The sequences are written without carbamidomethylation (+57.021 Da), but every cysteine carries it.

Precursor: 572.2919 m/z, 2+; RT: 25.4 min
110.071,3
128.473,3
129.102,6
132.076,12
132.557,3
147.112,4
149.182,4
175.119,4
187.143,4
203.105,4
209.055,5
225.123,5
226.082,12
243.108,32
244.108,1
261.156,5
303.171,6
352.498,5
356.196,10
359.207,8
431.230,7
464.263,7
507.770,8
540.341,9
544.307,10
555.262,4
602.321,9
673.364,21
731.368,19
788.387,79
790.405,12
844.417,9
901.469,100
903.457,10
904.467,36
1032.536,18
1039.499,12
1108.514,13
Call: NQLDELQQR
Confidence: very strong, 99%
PTMs: none | Molecular formula: C46H78N16O18 | Bonds covered: 5 of 8 | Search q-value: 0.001 | Taxon: Drosophila melanogaster
Peak labels:
175.119: y1 +R
431.230: y3 +QQ
673.364: y5 +EL
788.387: y6 +D
901.469: y7 +L
243.108: b2 +NQ
356.196: b3 +L
226.082: b2-NH3

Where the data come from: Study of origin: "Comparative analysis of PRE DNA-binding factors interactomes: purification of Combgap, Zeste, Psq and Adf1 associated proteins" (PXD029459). Organism(s): Drosophila melanogaster. Sample details: strain: S2 cells; material: nuclear extract; extract: immunoprecipitation eluate. The protein sample was treated with trypsin for digestion. Recorded on Orbitrap Fusion Lumos.